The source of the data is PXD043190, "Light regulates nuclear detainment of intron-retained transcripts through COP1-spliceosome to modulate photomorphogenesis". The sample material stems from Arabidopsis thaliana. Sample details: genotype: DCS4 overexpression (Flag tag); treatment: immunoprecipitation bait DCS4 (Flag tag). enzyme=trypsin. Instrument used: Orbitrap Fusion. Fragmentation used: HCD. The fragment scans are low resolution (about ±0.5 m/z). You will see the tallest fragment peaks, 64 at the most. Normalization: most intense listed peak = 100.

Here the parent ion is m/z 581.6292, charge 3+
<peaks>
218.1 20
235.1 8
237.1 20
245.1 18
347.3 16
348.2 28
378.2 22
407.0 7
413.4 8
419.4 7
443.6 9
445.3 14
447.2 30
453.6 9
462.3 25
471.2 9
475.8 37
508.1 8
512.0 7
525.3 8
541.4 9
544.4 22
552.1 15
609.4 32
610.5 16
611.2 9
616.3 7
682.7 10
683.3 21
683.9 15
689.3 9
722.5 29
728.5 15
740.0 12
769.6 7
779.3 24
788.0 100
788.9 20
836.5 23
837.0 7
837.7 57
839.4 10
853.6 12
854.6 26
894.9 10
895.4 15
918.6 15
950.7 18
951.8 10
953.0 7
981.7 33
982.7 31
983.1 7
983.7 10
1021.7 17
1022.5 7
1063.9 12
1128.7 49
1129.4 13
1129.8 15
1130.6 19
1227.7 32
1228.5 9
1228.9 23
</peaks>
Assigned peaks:
788.0  y14^2+
837.7  y7
1128.7  y10
981.7  y9
1227.7  y11
609.4  y5
722.5  y6
462.3  y4
836.5  y15^2+
683.3  y12^2+
1021.7  b10
347.3  y3
610.5  y5 13C
1228.5  y11 13C
1022.5  b10 13C
419.4  y7^2+
Possible sequences:
1. APPLHVFSGDIFDEAK 99%
Chemical formula: C81H119N19O24
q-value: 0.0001